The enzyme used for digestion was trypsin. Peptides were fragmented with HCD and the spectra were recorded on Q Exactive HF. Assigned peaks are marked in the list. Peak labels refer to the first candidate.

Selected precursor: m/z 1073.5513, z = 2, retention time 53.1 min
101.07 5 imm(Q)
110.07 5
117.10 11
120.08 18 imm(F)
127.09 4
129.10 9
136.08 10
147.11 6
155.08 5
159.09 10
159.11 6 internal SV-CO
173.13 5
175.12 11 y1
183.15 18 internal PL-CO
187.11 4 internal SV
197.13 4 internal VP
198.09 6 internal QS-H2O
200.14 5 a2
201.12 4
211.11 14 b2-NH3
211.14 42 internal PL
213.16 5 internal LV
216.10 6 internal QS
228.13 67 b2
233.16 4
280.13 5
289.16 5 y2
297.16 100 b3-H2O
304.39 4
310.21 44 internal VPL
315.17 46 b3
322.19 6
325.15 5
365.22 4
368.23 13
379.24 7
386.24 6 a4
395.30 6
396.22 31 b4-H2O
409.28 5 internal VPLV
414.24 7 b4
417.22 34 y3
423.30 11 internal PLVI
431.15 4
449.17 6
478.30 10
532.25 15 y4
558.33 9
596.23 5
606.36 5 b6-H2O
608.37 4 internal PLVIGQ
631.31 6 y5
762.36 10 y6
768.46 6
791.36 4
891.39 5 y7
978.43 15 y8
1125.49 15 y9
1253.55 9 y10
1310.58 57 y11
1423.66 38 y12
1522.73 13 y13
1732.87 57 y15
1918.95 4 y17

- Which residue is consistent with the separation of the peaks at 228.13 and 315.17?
  A difference of 87.04 is observed; it matches serine (S), residue mass 87.03.

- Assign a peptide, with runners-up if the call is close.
  VQSVPLVIGQFSEMVDQNR
Estimated confidence: 0.99

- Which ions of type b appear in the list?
  b2, b3 and b4.